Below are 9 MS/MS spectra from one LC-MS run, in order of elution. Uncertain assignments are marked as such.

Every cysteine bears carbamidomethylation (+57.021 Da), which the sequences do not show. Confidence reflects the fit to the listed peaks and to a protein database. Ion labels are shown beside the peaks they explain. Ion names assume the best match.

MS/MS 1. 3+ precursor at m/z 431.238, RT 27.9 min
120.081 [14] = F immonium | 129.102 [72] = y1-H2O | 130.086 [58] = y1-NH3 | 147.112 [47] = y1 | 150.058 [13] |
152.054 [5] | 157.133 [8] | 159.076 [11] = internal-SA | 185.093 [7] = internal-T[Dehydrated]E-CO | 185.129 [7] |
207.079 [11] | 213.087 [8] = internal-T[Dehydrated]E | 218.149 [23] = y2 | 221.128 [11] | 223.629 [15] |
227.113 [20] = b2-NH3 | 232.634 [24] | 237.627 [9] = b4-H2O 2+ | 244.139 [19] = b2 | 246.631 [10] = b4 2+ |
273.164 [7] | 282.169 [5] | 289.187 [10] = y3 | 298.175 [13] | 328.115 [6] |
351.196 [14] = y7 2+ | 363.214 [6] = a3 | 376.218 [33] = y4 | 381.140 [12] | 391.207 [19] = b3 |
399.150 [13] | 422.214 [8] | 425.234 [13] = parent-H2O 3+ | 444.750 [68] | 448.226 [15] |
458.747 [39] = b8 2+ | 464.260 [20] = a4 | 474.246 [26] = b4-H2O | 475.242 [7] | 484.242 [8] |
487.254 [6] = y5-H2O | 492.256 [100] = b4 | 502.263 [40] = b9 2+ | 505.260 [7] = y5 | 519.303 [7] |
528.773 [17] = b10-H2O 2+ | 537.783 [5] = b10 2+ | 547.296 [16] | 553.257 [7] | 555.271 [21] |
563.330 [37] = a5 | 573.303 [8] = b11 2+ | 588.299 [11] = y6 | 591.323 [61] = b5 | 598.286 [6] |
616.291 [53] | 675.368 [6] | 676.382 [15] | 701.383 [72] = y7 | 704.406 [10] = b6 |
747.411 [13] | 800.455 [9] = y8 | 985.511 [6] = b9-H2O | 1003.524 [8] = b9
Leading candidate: SRFTVLT[Dehydrated]ESAAK [probable]

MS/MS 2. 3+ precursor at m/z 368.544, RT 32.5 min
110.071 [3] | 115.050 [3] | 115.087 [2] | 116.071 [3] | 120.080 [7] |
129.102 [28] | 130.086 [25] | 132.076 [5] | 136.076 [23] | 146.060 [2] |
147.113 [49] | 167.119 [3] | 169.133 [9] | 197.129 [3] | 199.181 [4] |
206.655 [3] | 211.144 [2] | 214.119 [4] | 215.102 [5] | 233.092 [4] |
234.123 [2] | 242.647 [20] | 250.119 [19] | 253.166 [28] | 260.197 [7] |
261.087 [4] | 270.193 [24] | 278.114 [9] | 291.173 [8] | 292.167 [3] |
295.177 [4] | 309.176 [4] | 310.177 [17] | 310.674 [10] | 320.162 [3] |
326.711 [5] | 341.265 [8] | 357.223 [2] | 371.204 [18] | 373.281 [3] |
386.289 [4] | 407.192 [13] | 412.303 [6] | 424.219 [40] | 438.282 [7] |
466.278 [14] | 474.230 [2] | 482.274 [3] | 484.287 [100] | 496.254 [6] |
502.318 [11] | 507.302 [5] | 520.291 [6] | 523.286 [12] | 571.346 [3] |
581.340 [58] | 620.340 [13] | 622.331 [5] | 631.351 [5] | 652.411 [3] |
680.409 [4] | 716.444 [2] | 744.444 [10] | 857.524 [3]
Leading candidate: no reliable match

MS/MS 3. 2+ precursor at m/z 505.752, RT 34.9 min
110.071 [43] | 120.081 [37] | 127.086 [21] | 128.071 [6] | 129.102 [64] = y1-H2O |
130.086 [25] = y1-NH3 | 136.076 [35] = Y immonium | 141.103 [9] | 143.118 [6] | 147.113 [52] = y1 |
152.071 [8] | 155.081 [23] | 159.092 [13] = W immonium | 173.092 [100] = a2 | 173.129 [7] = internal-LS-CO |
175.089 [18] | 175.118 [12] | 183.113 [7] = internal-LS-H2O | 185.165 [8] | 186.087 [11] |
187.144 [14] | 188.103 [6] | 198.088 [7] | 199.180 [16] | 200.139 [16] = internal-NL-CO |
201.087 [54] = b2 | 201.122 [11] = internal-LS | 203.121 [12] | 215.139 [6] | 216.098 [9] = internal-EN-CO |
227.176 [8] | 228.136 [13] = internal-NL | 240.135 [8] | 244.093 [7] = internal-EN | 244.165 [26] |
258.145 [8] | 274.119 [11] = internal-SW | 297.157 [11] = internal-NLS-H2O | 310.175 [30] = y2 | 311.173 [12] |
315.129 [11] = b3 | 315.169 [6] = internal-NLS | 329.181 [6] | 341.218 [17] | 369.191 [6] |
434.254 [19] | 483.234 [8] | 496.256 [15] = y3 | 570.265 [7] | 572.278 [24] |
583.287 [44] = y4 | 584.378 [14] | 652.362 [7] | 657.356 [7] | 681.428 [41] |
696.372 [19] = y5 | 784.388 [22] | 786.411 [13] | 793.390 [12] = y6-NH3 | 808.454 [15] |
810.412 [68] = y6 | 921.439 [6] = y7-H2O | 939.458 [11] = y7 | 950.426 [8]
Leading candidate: AENLSWYK [confident]

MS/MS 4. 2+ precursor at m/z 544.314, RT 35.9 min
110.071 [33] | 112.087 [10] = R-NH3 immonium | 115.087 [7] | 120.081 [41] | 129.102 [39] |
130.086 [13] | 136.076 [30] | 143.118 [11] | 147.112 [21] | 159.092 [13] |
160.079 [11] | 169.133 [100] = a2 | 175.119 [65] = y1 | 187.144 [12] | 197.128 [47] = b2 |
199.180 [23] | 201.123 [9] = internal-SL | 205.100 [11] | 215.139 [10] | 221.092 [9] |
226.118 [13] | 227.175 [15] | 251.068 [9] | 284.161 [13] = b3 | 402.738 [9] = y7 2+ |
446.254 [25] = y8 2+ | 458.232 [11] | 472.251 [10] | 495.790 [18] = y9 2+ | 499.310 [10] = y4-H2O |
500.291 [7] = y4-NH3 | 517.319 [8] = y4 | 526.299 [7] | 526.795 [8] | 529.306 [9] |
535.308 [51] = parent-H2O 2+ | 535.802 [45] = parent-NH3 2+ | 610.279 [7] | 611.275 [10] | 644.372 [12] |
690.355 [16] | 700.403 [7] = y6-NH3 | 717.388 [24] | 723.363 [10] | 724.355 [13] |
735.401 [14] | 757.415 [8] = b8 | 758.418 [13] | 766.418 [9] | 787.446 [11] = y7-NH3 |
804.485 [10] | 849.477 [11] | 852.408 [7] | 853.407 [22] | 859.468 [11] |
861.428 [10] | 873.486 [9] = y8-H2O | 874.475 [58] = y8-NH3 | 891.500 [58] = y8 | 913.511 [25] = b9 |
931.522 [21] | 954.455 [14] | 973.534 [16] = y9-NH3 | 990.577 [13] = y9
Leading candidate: PVSSSLSVRR [confident]

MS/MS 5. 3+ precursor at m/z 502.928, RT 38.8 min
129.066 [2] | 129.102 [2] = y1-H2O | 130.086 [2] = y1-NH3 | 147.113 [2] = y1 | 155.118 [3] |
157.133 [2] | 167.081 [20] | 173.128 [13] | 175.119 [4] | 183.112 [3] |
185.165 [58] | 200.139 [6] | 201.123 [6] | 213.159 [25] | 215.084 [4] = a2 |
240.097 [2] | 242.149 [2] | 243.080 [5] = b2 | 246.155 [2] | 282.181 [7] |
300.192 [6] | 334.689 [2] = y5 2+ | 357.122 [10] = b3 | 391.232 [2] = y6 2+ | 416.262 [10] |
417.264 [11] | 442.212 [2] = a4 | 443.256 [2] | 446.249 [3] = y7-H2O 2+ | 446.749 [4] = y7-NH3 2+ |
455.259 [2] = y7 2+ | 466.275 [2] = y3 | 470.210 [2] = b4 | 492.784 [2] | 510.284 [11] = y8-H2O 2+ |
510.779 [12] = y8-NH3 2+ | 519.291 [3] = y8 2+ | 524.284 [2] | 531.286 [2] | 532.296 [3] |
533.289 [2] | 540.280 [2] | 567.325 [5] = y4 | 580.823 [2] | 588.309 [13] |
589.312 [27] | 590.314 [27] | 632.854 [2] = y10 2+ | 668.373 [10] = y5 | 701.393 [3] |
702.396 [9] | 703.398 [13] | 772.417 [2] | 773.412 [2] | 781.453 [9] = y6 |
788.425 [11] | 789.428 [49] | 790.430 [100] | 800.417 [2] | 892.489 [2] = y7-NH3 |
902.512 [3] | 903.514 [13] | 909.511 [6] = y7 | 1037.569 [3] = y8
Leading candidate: [Glu->pyro-Glu]-EMNIQQLTTYRK [likely]

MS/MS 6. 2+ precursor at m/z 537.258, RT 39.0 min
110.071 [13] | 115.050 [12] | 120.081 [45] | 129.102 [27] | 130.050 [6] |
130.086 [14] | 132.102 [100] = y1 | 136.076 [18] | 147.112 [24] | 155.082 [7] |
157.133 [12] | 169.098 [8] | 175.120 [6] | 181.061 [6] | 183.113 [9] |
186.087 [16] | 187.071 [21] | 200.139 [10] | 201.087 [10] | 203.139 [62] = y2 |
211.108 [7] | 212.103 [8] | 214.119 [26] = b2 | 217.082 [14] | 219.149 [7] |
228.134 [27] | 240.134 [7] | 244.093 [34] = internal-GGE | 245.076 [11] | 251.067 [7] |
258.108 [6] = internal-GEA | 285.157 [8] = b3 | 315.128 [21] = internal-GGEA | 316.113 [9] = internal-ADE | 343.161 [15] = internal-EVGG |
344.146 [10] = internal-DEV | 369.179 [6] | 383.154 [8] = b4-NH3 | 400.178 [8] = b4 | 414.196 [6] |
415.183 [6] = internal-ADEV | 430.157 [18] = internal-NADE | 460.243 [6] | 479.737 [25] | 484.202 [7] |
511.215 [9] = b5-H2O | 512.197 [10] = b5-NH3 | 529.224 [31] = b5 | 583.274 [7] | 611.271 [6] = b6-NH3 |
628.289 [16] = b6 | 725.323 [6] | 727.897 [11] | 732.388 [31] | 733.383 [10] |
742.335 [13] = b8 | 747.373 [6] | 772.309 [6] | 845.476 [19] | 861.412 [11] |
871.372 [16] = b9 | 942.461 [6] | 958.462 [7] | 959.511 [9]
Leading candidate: VNADEVGGEAL [confident]

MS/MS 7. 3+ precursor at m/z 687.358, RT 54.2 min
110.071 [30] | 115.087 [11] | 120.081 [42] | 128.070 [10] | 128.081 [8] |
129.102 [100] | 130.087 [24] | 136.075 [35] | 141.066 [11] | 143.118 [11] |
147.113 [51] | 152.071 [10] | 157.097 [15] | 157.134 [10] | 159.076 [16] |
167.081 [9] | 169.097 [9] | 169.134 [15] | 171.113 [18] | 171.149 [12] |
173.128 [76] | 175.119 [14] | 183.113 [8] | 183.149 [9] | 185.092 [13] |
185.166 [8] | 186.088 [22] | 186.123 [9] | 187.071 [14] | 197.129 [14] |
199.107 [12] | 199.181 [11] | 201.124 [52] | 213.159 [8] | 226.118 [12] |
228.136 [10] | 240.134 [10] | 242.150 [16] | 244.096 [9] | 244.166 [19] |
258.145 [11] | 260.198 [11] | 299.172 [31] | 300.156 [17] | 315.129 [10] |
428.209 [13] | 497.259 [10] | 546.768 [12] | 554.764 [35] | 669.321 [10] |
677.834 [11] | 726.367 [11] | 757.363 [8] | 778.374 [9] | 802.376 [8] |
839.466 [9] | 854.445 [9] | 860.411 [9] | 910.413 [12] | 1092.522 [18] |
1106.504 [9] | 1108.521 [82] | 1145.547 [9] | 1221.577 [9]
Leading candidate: not identified

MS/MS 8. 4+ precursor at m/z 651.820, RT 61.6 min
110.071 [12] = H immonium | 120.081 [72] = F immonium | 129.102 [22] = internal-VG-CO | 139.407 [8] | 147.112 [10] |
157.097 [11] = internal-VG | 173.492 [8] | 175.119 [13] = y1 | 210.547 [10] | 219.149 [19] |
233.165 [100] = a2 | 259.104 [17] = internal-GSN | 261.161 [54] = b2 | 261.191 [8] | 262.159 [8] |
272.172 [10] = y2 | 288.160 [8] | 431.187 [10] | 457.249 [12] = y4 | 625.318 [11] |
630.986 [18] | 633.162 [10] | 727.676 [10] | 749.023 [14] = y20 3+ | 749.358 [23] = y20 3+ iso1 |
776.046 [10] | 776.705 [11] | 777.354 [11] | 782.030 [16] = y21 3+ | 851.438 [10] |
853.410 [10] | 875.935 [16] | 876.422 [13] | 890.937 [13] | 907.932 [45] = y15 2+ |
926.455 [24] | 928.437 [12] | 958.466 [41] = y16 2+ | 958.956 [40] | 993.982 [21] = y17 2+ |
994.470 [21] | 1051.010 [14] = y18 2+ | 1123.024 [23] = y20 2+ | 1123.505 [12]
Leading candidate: IFVGSNATGTELRHWSDM[Dioxidation]LANPR [unlikely] or IFVGSNATGTELRHW[Dioxidation]SDMLANPR [unlikely]

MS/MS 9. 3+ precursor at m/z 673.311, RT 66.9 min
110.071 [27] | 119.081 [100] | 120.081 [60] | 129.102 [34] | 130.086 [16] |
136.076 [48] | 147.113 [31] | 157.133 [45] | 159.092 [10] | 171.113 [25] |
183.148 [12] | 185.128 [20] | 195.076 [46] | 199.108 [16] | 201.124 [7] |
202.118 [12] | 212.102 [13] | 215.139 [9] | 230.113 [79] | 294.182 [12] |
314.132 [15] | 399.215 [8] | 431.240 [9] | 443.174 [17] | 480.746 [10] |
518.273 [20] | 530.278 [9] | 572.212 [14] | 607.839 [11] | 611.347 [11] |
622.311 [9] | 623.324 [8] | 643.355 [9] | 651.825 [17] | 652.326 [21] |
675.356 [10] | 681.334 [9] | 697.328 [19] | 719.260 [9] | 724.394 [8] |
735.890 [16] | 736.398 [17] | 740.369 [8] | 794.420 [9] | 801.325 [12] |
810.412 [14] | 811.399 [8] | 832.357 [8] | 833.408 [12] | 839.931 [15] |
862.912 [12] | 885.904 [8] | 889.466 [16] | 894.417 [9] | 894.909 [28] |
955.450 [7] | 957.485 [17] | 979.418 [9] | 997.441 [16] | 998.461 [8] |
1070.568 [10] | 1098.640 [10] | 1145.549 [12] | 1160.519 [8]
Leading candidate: no reliable match

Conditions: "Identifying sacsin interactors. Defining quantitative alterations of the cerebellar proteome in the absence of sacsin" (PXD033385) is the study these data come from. Species in the dataset: Homo sapiens and Mus musculus. Sample details: strain: C57BL/6; material: cerebellum; genotype: Sacs knockout; extract: whole tissue lysate (8 M urea); method: Orbitrap Exploris 480. Digestion was done with trypsin. The experiment used HCD for fragmentation.